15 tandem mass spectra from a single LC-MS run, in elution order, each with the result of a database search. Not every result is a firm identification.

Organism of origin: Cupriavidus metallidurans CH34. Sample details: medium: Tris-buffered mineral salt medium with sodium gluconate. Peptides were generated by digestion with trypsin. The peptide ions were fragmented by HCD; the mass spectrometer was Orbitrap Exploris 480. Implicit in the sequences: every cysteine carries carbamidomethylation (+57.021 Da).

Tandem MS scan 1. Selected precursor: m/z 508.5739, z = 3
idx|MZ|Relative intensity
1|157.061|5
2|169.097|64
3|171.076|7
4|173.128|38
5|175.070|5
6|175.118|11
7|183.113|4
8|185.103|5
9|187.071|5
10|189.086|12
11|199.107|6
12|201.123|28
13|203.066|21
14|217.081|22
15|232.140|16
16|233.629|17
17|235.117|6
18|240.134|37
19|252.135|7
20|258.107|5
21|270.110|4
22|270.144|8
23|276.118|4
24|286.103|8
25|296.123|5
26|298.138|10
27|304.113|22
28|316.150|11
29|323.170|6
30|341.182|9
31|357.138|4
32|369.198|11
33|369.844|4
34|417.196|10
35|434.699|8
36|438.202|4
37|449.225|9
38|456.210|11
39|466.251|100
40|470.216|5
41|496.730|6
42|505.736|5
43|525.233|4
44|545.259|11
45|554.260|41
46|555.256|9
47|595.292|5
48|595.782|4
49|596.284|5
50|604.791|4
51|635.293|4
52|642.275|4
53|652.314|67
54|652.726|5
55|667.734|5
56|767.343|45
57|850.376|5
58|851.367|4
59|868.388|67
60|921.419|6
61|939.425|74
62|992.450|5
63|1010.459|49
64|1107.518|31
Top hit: ISDTPAATDGEPHGR
Est. probability: 99%
Molecular formula: C62H98N20O25 | Calculated mass: 1522.7012 Da | Cleavages seen: 13 of 14 | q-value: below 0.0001 | Order not shown by the fragments: I1-S2
Marked peaks:
mz,ion
175.118,y1 +R
232.140,y2 +G
369.198,y3 +H
185.103,y3(2+)
466.251,y4 +P
233.629,y4(2+)
595.292,y5 +E
652.314,y6 +G
767.343,y7 +D
868.388,y8 +T
434.699,y8(2+)
939.425,y9 +A
470.216,y9(2+)
1010.459,y10 +A
505.736,y10(2+)
1107.518,y11 +P
554.260,y11(2+)
201.123,b2 +IS
316.150,b3 +D
417.196,b4 +T
449.225,y4-NH3
635.293,y6-NH3
850.376,y8-H2O
851.367,y8-NH3
921.419,y9-H2O
992.450,y10-H2O
496.730,y10-H2O(2+)
545.259,y11-H2O(2+)
595.782,y12-H2O(2+)
183.113,b2-H2O
298.138,b3-H2O
173.128,a2
169.097,internal PA
175.070,internal SD-CO
187.071,internal GE
189.086,internal DT-CO
199.107,internal TP
203.066,internal SD
217.081,internal DT
235.117,internal PH
240.134,internal PAA
252.135,internal TPA-H2O
270.144,internal TPA
286.103,internal SDT-H2O
304.113,internal SDT
341.182,internal TPAA
456.210,internal PAATD
596.284,y12-H2O(2+)+i

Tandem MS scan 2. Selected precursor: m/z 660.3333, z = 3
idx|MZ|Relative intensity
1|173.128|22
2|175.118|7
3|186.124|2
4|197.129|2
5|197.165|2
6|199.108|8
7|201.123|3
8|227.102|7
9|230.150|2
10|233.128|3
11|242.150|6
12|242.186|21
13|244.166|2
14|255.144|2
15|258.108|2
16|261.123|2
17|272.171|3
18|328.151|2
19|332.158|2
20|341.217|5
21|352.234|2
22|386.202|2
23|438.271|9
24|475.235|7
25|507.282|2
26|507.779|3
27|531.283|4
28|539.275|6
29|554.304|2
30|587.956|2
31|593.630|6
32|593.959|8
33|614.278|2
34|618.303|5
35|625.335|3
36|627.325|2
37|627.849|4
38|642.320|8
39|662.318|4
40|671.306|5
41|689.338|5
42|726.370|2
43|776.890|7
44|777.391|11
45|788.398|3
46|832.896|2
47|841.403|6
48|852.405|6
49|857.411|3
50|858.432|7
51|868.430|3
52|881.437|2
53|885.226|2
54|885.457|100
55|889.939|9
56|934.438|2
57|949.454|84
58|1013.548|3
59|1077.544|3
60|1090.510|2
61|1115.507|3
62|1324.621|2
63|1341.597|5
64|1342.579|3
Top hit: SIPETQAATERENNPPPK
Est. probability: 90%
Molecular formula: C83H135N25O31 | Calculated mass: 1977.9756 Da | Cleavages seen: 7 of 17 | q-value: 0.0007 | Order not shown by the fragments: S1-I2, Q6-N14, P17-K18
Marked peaks:
mz,ion
244.166,y2 +PK
341.217,y3 +P
438.271,y4 +P
726.370,y13(2+)
776.890,y14(2+) +T
841.403,y15(2+) +E
889.939,y16(2+) +P
593.630,y16(3+)
201.123,b2 +SI
777.391,y7-H2O
618.303,y11-NH3(2+)
832.896,y15-NH3(2+)
881.437,b9-H2O
173.128,a2
593.959,y16(3+)+i

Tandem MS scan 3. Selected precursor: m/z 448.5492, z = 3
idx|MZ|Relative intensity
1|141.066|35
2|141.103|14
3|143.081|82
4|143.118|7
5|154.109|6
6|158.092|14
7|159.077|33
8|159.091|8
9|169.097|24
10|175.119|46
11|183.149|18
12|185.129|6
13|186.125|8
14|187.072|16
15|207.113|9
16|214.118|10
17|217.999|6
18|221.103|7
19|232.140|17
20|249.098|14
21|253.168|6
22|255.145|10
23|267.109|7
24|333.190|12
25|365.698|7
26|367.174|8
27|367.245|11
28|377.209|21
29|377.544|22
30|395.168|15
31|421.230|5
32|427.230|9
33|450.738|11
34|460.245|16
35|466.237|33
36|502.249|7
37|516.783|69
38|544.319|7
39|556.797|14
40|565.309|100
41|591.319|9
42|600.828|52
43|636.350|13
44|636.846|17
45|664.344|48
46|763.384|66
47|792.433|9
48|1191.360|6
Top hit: GEGAEHVFGTSPR
Est. probability: 90%
Molecular formula: C57H86N18O20 | Calculated mass: 1342.6266 Da | Cleavages seen: 5 of 12 | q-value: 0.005 | Order not shown by the fragments: G1-E2, G3-E5, H6-V7, F8-G9, T10-P12
Marked peaks:
mz,ion
175.119,y1 +R
460.245,y4 +TSP
664.344,y6 +FG
450.738,y8(2+) +HV
187.072,b2 +GE
158.092,y1-NH3
255.145,y2-NH3
159.077,a2

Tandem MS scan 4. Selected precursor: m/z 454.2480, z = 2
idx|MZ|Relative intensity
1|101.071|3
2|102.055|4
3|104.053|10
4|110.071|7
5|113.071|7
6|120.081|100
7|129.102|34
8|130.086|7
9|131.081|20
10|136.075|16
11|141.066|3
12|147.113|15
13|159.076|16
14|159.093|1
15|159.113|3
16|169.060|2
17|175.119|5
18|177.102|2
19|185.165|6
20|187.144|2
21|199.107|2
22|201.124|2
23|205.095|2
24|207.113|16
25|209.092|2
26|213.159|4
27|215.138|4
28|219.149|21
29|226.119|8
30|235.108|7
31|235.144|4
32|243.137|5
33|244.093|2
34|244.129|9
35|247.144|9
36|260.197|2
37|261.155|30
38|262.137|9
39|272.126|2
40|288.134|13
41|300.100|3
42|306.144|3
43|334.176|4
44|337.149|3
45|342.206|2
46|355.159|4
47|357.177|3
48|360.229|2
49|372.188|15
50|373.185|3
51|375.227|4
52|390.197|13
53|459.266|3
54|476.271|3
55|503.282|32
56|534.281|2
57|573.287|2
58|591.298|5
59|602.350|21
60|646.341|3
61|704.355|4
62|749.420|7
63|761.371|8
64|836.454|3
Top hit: ASFVIENK
Est. probability: 99%
Molecular formula: C41H66N10O13 | Calculated mass: 906.4811 Da | Cleavages seen: 7 of 7 | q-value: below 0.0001 | Order not shown by the fragments: none
Marked peaks:
mz,ion
147.113,y1 +K
261.155,y2 +N
390.197,y3 +E
503.282,y4 +I
602.350,y5 +V
749.420,y6 +F
836.454,y7 +S
159.076,b2 +AS
306.144,b3 +F
129.102,y1-H2O
130.086,y1-NH3
244.129,y2-NH3
372.188,y3-H2O
243.137,y4-H2O(2+)
141.066,b2-H2O
288.134,b3-H2O
131.081,a2
185.165,internal VI-CO
207.113,internal SF-CO
213.159,internal VI
219.149,internal FV-CO
235.108,internal SF
244.093,internal EN
247.144,internal FV
334.176,internal SFV
357.177,internal IEN
360.229,internal FVI
102.055,E immonium
120.081,F immonium

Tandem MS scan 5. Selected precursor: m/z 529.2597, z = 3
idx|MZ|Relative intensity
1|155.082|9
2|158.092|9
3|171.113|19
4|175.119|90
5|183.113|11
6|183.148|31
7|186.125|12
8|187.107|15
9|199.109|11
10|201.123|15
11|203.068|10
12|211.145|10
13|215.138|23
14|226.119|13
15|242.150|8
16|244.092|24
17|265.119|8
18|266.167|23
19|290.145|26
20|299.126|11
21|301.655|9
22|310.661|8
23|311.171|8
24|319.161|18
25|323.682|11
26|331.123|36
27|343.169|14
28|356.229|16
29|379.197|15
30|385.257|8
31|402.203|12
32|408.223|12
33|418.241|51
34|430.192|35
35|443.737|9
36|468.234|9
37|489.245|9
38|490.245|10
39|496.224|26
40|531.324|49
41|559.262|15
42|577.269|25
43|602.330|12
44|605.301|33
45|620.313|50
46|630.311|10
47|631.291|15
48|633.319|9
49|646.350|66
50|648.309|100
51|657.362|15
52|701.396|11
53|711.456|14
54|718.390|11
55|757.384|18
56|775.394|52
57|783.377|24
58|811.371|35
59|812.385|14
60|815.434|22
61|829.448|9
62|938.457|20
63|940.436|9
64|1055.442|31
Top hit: GREFSAYEDLKDR
Est. probability: 99%
Molecular formula: C68H104N20O24 | Calculated mass: 1584.7532 Da | Cleavages seen: 10 of 12 | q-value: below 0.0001 | Order not shown by the fragments: G1-E3
Marked peaks:
mz,ion
175.119,y1 +R
290.145,y2 +D
418.241,y3 +K
531.324,y4 +L
266.167,y4(2+)
646.350,y5 +D
323.682,y5(2+)
775.394,y6 +E
938.457,y7 +Y
343.169,b3 +GRE
490.245,b4 +F
577.269,b5 +S
648.309,b6 +A
811.371,b7 +Y
1055.442,b9 +ED
158.092,y1-NH3
757.384,y6-H2O
379.197,y6-H2O(2+)
559.262,b5-H2O
620.313,a6
783.377,a7

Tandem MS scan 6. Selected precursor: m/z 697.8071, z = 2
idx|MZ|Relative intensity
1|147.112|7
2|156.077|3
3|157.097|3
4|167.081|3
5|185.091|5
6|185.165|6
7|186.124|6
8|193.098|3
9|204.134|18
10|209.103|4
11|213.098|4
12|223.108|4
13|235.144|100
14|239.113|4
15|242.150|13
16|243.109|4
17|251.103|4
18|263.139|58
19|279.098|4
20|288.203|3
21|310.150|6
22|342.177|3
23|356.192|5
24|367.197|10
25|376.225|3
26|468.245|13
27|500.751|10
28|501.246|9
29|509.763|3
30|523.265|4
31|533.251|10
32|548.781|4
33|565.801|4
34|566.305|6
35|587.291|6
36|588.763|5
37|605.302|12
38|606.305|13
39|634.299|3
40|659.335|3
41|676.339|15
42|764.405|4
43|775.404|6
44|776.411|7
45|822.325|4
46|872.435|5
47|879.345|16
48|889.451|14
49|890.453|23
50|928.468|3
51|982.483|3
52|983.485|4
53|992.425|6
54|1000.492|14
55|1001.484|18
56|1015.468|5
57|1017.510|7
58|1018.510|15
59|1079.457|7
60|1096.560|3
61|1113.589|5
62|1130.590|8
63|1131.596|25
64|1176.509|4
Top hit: YDTPDEAEADIR
Est. probability: 90%
Molecular formula: C58H87N15O25 | Calculated mass: 1393.5998 Da | Cleavages seen: 3 of 11 | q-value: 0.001 | Order not shown by the fragments: Y1-D2, P4-D10, I11-R12
Marked peaks:
mz,ion
288.203,y2 +IR
1015.468,y9
279.098,b2 +YD
251.103,a2
Probable second peptide in the scan: YVIQNVAHTYGK (2+, m/z 696.87): y1 147.112, y2 204.134, b2 263.139, y3 367.197, b3 376.225, y4 468.245, y5 605.302, y6 676.339, y8 889.451, y9 1017.510, y10 1130.590

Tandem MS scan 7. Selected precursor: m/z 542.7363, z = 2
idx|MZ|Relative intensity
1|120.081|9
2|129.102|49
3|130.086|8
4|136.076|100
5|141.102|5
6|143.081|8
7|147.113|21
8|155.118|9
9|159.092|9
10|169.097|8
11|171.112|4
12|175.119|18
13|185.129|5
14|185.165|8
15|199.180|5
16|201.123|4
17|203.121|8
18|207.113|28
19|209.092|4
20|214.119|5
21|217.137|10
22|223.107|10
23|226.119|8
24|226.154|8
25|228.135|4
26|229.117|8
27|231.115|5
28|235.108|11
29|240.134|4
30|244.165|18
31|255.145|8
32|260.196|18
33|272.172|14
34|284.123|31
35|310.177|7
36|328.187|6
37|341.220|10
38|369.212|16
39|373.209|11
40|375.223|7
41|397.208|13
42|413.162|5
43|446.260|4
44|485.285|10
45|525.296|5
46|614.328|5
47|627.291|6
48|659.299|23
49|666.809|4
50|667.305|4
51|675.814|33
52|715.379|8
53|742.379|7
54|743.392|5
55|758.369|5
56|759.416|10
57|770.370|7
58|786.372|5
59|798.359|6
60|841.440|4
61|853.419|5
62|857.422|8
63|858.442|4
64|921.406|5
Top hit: YSYM(+15.99)DVYK
Est. probability: 90%
Molecular formula: C50H69N9O16S | Calculated mass: 1083.4583 Da | Cleavages seen: 3 of 7 | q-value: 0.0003 | Order not shown by the fragments: S2-V6
Marked peaks:
mz,ion
147.113,y1 +K
310.177,y2 +Y
921.406,y7
129.102,y1-H2O
130.086,y1-NH3
770.370,y6-CH4SO
223.107,a2
136.076,Y immonium
Probable second peptide in the scan: GM(+15.99)AHITGGGLTENVPR (3+, m/z 542.61): y1 175.119, y2 272.172, b4 413.162, y4 485.285, y5 614.328, b6 627.291, y6 715.379, b9 798.359

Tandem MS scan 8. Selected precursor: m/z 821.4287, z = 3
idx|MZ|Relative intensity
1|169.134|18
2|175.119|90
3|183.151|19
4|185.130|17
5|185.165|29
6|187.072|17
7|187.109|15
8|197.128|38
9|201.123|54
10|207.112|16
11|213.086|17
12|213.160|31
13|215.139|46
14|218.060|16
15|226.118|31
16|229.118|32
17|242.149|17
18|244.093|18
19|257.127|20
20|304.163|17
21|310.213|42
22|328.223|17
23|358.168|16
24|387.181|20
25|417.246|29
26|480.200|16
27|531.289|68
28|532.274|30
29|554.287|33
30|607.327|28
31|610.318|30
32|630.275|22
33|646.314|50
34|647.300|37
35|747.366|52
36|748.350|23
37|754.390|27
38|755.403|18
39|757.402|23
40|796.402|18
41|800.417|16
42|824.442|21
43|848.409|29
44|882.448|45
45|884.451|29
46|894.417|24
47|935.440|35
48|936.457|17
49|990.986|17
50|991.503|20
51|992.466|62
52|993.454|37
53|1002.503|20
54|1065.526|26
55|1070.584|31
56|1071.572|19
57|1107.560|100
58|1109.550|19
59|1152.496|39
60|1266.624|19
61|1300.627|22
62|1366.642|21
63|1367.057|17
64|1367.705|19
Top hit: DKLAAQGAEVLTGTPQQFSTMLR
Est. probability: 90%
Molecular formula: C106H176N30O35S | Calculated mass: 2461.2635 Da | Cleavages seen: 7 of 22 | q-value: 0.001 | Order not shown by the fragments: D1-A8, V10-T14, P15-Q16, S19-L22
Marked peaks:
mz,ion
175.119,y1 +R
607.327,y5
304.163,y5(2+)
754.390,y6 +F
882.448,y7 +Q
1107.560,y9 +PQ
554.287,y9(2+)
755.403,b8
884.451,b9 +E
226.118,b2-H2O
610.318,b6-NH3

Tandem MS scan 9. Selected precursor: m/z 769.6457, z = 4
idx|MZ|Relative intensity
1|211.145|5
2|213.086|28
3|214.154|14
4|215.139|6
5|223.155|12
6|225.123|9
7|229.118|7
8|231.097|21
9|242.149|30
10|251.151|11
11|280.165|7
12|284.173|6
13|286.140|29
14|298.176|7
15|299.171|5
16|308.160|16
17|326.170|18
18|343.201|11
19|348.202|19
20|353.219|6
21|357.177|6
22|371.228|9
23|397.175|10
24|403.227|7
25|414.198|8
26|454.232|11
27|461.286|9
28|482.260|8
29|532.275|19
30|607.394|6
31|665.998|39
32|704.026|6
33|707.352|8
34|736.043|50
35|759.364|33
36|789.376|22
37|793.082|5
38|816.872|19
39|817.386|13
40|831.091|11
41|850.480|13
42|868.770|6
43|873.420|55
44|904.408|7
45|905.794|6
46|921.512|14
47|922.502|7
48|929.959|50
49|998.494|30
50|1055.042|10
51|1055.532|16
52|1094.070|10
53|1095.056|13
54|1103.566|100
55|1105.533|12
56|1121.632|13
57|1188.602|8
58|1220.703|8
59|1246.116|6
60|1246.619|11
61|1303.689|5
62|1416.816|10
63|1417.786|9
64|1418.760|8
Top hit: ETIQIDGIPLHIIDTAGLRDDAADEVER
Est. probability: 99%
Molecular formula: C131H215N37O48 | Calculated mass: 3074.5520 Da | Cleavages seen: 15 of 27 | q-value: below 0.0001 | Order not shown by the fragments: E1-T2, I3-Q4, G7-I8, T15-D20, A22-D24, V26-R28
Marked peaks:
mz,ion
403.227,y3 +VER
532.275,y4 +E
789.376,y7 +AAD
904.408,y8 +D
759.364,y14(2+)
816.872,y15(2+) +D
873.420,y16(2+) +I
929.959,y17(2+) +I
998.494,y18(2+) +H
665.998,y18(3+)
1055.042,y19(2+) +L
1103.566,y20(2+) +P
736.043,y20(3+)
1188.602,y22(2+) +GI
1246.116,y23(2+) +D
831.091,y23(3+)
868.770,y24(3+) +I
231.097,b2 +ET
1095.056,y20-NH3(2+)
213.086,b2-H2O
326.170,b3-H2O
454.232,b4-H2O
211.145,internal IP
214.154,internal IQ-CO
215.139,internal TI
223.155,internal LH-CO
229.118,internal ID
242.149,internal IQ
251.151,internal LH
286.140,internal IDG
343.201,internal TIQ
348.202,internal PLH
357.177,internal QID
414.198,internal QIDG
461.286,internal IPLH
1246.619,y23(2+)+i
Probable second peptide in the scan: LSVQECLEAVDECGAPVVSIAGGEPLLHK (4+, m/z 770.14): y2 284.173, y5 607.394, y8 850.480, y9 921.512, y11 1121.632, y12 1220.703, y14 1416.816

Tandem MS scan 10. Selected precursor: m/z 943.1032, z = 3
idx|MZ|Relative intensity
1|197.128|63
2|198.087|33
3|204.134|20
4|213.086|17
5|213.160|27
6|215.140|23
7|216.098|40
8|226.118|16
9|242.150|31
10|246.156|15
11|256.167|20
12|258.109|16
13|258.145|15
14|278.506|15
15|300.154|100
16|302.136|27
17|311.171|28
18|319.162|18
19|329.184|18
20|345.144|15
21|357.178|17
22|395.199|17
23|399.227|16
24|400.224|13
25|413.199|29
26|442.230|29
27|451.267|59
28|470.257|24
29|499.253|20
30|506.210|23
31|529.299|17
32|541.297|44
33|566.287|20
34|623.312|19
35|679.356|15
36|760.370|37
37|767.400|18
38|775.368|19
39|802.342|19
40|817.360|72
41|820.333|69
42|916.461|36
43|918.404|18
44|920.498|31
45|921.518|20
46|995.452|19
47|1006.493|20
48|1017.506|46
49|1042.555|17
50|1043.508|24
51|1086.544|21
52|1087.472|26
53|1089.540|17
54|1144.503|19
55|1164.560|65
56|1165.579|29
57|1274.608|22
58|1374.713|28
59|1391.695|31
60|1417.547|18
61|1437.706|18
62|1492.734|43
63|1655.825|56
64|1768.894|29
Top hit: DAIVAALADGTIDALCSDHTPVDDDEK
Est. probability: 90%
Molecular formula: C117H187N31O48S | Calculated mass: 2826.2865 Da | Cleavages seen: 9 of 26 | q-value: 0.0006 | Order not shown by the fragments: D1-I3, A8-L15, C16-H19, P21-D23, D24-K27
Marked peaks:
mz,ion
506.210,y4
817.360,y7 +PVD
918.404,y8 +T
1417.547,y12
1087.472,y20(2+)
300.154,b3 +DAI
399.227,b4 +V
470.257,b5 +A
541.297,b6 +A
258.145,y2-H2O

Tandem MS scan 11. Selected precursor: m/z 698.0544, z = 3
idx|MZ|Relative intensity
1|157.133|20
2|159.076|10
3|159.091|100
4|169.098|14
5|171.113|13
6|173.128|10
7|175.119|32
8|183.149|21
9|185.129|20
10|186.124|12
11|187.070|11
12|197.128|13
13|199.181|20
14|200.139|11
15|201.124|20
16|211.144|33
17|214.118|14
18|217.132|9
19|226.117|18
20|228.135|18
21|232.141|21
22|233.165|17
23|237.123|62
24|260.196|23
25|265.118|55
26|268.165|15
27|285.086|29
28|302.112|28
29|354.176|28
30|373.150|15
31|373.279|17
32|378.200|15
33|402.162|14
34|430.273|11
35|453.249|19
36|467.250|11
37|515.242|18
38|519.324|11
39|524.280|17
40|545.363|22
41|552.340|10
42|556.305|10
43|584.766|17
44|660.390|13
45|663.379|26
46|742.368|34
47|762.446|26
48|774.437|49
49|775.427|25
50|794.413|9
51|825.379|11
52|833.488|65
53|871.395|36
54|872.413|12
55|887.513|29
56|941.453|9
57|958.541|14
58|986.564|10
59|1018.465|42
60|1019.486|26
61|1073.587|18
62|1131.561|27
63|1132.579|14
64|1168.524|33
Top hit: LPVPQQVAWDALNDTALLK
Est. probability: 99%
Molecular formula: C96H154N24O28 | Calculated mass: 2091.1364 Da | Cleavages seen: 12 of 18 | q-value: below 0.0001 | Order not shown by the fragments: L1-P2, V3-Q6, T15-A16, L18-K19
Marked peaks:
mz,ion
260.196,y2 +LK
373.279,y3 +L
545.363,y5 +TA
660.390,y6 +D
774.437,y7 +N
887.513,y8 +L
958.541,y9 +A
1073.587,y10 +D
211.144,b2 +LP
663.379,b6
762.446,b7 +V
833.488,b8 +A
183.149,a2
354.176,internal PQQ
373.150,internal AWD
402.162,internal NDTA
524.280,internal PQQVA
159.091,W immonium

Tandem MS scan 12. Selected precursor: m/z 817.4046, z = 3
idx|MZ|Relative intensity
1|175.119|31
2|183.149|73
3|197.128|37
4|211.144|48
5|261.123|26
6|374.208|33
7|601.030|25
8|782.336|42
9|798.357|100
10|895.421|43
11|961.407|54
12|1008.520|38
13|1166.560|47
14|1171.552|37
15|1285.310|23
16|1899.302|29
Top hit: DADELHTLLTGLPLYPYMEMK
Est. probability: 90%
Molecular formula: C111H172N24O34S2 | Calculated mass: 2449.1909 Da | Cleavages seen: 7 of 20 | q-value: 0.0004 | Order not shown by the fragments: D1-T7, T10-G11, P13-L14, P16-K21
Marked peaks:
mz,ion
798.357,y6
961.407,y7 +Y
1171.552,y9 +PL
782.336,b7
895.421,b8 +L
1008.520,b9 +L
1166.560,b11 +TG
261.123,y2-NH3
183.149,internal LP-CO
211.144,internal LP
374.208,internal PLY

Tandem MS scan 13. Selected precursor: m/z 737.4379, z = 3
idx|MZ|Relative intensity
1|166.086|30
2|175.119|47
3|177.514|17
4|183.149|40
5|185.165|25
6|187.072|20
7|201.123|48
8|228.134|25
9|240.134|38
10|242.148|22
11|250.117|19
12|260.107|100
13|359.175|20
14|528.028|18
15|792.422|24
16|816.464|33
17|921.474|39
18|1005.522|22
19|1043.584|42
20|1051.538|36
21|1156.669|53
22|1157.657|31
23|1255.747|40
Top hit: MQVILLEKVINLGSLGDIVR
Est. probability: 90%
Molecular formula: C99H176N26O28S | Calculated mass: 2209.2868 Da | Cleavages seen: 7 of 19 | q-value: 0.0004 | Order not shown by the fragments: M1-Q2, I4-K8, N11-L12, G13-V19
Marked peaks:
mz,ion
175.119,y1 +R
816.464,y8
1043.584,y10 +NL
1156.669,y11 +I
1255.747,y12 +V
260.107,b2 +MQ
359.175,b3 +V
201.123,internal SL
228.134,internal QV

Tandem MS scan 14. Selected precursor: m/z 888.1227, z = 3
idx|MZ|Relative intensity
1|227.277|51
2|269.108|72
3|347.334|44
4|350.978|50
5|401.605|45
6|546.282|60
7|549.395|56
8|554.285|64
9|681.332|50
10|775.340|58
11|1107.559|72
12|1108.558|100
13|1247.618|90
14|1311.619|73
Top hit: MHLADLIETTLIGM(+15.99)GYELVELER
Est. probability: 60%
Next best: something else (40%)
Marked peaks:
mz,ion
546.282,y4
1107.559,y9
554.285,y9(2+)
1311.619,y11 +GM(+15.99)
269.108,b2 +MH
681.332,b6
1247.618,y11-CH4SO

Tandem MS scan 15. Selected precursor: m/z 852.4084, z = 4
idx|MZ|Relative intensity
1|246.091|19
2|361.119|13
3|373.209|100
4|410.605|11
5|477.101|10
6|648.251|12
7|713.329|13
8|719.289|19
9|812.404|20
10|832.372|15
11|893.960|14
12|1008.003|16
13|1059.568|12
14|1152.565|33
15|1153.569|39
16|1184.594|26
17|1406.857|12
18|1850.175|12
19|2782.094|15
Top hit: MNLECAITSEMLDIACEIKPQDVCLVPEK
Est. probability: 60%
Next best: something else (40%)
Marked peaks:
mz,ion
373.209,y3 +PEK
1184.594,y10
246.091,b2 +MN
648.251,b5 +LEC
719.289,b6 +A
832.372,b7 +I
361.119,internal ECA
713.329,internal PQDVCL